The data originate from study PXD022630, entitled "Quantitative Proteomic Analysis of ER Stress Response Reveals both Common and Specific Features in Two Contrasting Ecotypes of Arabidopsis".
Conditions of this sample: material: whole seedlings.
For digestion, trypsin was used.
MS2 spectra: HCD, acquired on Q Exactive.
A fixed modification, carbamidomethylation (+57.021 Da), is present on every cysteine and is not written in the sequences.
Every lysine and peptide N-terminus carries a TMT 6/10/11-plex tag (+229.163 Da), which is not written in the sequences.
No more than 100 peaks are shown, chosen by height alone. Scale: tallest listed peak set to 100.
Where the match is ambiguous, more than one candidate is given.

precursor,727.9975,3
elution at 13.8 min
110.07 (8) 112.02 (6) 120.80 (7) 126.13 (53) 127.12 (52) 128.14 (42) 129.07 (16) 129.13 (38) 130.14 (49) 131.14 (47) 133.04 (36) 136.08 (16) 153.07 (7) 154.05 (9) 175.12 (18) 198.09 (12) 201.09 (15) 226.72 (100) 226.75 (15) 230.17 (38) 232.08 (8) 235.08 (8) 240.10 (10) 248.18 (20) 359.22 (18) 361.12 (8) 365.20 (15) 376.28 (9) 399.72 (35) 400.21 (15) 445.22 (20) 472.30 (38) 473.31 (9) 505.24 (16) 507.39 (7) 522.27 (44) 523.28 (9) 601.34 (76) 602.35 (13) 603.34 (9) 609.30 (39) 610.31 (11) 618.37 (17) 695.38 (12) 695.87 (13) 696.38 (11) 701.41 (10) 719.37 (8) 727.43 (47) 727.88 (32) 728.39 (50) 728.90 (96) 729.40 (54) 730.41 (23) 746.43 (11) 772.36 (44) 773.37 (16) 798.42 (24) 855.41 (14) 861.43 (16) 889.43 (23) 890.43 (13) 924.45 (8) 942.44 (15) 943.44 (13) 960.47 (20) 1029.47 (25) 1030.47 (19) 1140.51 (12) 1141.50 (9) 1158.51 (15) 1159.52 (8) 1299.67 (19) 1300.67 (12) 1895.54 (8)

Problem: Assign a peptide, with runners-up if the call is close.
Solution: ELEQCAESSM(ox)YSPSYR
Chance of being right: 99%

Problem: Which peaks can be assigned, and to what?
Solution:
ion	m/z
tag reporter	126.13
tag reporter	127.12
tag reporter	128.14
tag reporter	129.13
tag reporter	130.14
tag reporter	131.14
immonium C(cam)	133.04
immonium Y	136.08
y1	175.12
intact tag	230.17
b1	359.22
int. CAE	361.12
b2	472.30
b2 13C	473.31
y4-NH3	505.24
y4	522.27
y4 13C	523.28
b3	601.34
b3 13C	602.35
b3 13C2	603.34
y5	609.30
y5 13C	610.31
y6	772.36
y6 13C	773.37
y7-CH4SO	855.41
a5	861.43
b5	889.43
b5 13C	890.43
y8-CH4SO	942.44
y8-CH4SO 13C	943.44
b6	960.47
y9-CH4SO	1029.47
y9-CH4SO 13C	1030.47
y10-CH4SO	1158.51
y10-CH4SO 13C	1159.52